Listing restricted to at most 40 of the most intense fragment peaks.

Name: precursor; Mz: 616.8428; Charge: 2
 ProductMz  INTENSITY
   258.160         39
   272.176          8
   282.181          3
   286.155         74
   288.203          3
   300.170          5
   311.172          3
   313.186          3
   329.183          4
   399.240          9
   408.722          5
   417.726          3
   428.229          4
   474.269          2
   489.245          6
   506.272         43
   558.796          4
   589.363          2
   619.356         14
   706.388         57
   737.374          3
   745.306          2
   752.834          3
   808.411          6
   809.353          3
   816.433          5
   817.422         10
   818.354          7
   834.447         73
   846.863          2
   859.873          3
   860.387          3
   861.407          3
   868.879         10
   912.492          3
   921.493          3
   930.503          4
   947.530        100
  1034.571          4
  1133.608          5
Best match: VWLQSLPFSR (secure, 99%)
Intensity explained: 88%; Bonds covered: 6 of 9; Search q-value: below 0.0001; Measured neutral mass: 1231.671 Da; Order not fixed by the main ion series: P7-R10
Fragment assignments: {"a2": 258.160, "int(WL-CO)": 272.176, "b2": 286.155, "int(WL)": 300.170, "int(LQS-H2O)": 311.172, "int(LQS)": 329.183, "b3": 399.240, "y7-H2O++": 408.722, "y7++": 417.726, "int(WLQ)": 428.229, "y8++": 474.269, "y4-NH3": 489.245, "y4": 506.272, "y9-NH3++": 558.796, "y5": 619.356, "y6": 706.388, "y7-H2O": 816.433, "y7-NH3": 817.422, "y7": 834.447, "y8-NH3": 930.503, "y8": 947.530, "y9": 1133.608}

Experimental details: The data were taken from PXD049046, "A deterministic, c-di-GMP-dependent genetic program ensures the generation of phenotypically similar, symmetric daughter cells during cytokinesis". The sample originates from Myxococcus xanthus. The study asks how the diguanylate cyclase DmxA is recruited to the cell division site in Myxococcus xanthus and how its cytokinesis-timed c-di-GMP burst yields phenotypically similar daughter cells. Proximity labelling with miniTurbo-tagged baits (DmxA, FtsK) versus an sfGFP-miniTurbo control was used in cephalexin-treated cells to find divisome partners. Recorded for this sample: material: cells; treatment: biotin 100 µM and cephalexin 35 µg/ml; time: 4 h; medium: 1% CTT liquid medium; extract: streptavidin enrichment of biotinylated proteins, on-bead tryptic digest. Cleaved with trypsin. Acquisition: HCD on Orbitrap Exploris 480.